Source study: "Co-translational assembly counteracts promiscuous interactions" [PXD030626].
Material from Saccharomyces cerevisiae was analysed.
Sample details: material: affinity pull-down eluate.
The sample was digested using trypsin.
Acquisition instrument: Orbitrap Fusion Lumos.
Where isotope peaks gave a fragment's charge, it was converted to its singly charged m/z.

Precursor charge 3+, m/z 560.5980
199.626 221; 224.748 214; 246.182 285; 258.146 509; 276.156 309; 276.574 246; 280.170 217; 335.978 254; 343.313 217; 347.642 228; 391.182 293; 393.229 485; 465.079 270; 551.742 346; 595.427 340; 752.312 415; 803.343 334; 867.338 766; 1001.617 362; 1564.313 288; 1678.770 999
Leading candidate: KKEEQGIDM[+15.9949]DVDEK, fairly high, 90%
Modified residues: oxidation on M9; Calculated mass: 1678.7720 Da; Share of listed intensity explained: 35%; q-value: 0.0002; Taxon: Saccharomyces cerevisiae
Ion assignments:
ion	m/z
y2	276.156
y3	391.182
y6	752.312
y7	867.338
b4^2	258.146
y7-CH4SO	803.343